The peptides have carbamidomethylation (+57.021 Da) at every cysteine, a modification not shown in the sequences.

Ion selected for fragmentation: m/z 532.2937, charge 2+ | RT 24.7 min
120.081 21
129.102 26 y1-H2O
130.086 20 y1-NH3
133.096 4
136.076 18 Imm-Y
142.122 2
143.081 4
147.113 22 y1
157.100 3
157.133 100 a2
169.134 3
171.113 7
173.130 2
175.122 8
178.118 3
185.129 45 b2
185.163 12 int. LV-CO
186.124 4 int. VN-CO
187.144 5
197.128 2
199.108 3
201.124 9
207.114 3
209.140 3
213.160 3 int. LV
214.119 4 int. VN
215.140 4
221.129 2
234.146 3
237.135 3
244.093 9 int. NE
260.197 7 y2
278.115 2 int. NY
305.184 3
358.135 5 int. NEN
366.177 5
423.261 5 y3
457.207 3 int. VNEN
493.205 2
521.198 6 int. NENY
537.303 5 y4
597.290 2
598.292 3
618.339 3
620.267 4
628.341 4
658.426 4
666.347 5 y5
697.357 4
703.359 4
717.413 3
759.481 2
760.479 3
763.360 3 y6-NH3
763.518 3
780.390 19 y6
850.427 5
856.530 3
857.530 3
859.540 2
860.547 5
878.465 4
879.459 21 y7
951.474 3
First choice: ALVNENYLK [0.99]
Molecular formula: C48H78N12O15 | Monoisotopic mass: 1062.5710 Da | Precursor mass error: +1.8 ppm | Bonds covered: 7 of 8 | Observed mass: 1062.573 Da | Residues whose order the peaks leave open: A1-L2

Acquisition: Protein cleavage by trypsin. How were the spectra acquired? On Q Exactive HF, using HCD.